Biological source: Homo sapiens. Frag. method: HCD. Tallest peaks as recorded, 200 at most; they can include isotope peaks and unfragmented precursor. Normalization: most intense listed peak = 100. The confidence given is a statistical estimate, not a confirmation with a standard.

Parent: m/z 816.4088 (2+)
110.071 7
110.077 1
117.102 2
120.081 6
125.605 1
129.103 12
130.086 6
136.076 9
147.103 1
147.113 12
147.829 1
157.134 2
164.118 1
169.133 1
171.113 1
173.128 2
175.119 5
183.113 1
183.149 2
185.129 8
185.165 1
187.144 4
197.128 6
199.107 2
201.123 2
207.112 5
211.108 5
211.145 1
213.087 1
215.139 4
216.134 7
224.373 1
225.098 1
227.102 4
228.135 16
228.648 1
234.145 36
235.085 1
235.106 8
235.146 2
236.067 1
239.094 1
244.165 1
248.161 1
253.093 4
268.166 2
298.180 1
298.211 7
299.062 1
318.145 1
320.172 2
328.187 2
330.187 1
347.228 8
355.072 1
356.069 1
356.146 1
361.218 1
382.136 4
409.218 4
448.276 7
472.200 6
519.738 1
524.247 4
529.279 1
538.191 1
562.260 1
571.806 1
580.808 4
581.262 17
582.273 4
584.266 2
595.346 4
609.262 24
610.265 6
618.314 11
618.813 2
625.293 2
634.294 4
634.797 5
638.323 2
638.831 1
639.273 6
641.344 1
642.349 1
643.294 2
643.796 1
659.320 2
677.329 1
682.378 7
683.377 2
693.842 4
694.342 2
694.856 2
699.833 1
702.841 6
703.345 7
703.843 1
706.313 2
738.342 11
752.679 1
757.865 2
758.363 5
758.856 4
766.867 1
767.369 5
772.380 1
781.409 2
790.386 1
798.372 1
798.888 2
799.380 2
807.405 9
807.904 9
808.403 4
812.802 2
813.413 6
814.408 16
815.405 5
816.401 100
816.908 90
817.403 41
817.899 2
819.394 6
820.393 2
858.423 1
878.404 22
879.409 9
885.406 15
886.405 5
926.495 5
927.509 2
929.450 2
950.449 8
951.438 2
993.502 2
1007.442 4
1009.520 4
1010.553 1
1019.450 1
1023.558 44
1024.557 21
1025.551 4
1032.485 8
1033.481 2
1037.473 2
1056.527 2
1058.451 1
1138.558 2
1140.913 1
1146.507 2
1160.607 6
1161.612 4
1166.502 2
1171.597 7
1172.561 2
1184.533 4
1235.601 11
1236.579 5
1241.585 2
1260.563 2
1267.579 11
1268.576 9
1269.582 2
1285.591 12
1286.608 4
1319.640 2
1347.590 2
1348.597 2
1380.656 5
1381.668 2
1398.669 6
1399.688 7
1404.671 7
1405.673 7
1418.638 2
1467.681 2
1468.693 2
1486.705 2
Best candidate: VQEDHPIMSFTISK
Estimated probability: 99%
Elemental formula: C72H114N18O23S
Calculated mass: 1630.8025 Da
Error: +0.3 ppm
Explained intensity: 68%
Cleavages seen: 13 of 13
Protein: WD repeat-containing protein 26 (WDR26, Q9H7D7)
Residues: 523-536
Measured neutral mass: 1630.803 Da
Residues the ladder does not order: none
Fragment annotation: prec++ at 816.401 | prec++ isotope at 816.908 | y9 at 1023.558 | prec++ 2nd isotope at 817.403 | y2 at 234.145 | b5 at 609.262 | y9 isotope at 1024.557 | b2 at 228.135 | y1-H2O at 129.103 | y1 at 147.113 | b11 at 1285.591 | b11-H2O at 1267.579 | b11-H2O isotope at 1268.576 | prec-H2O++ at 807.405 | prec-H2O++ isotope at 807.904 | y3 at 347.228 | b8 at 950.449 | internal SF at 235.106 | y6 at 682.378 | y4 at 448.276 | y12++ isotope at 703.345 | immonium H at 110.071 | y2-H2O at 216.134 | y12 isotope at 1405.673 | y12 at 1404.671 | b7 at 819.394 | immonium F at 120.081 | b5 isotope at 610.265 | b12 at 1398.669 | y10 at 1160.607 | y7 at 813.413 | internal TI-H2O at 197.128 | y12++ at 702.841 | y1-NH3 at 130.086 | b4 at 472.200 | y13-NH3++ at 758.363 | b11-H2O++ isotope at 634.797 | b12-H2O at 1380.656 | b2-NH3 at 211.108 | internal SF-CO at 207.112 | y8 at 926.495 | internal DH at 253.093 | b11-H2O++ at 634.294 | y10++ at 580.808 | y10 isotope at 1161.612 | b10 at 1184.533 | internal EDH at 382.136 | prec-H2O++ 2nd isotope at 808.403 | y12-H2O++ at 693.842 | internal TI at 215.139 | internal TI-CO at 187.144 | y5 at 595.346 | y13-H2O++ at 757.865 | y12-H2O++ isotope at 694.342 | prec++ 3rd isotope at 817.899 | y2 isotope at 235.146 | b9 at 1037.473 | b11-H2O 2nd isotope at 1269.582 | y11++ at 638.323 | b7 isotope at 820.393 | internal IS at 201.123 | y6 isotope at 683.377 | b13-NH3 at 1468.693 | b12-H2O isotope at 1381.668 | b11++ at 643.294 | internal PI-CO at 183.149 | b6 at 706.313 | b10-NH3++ at 584.266 | b13-H2O at 1467.681 | internal IS-CO at 173.128 | b11++ isotope at 643.796 | b12++ at 699.833 | internal PI at 211.145 | y12++ 2nd isotope at 703.843 | y13++ at 766.867 | internal PIMSFT at 677.329 | y10-H2O++ at 571.806 | b9-H2O at 1019.450 | internal DH-CO at 225.098 | internal IS-H2O at 183.113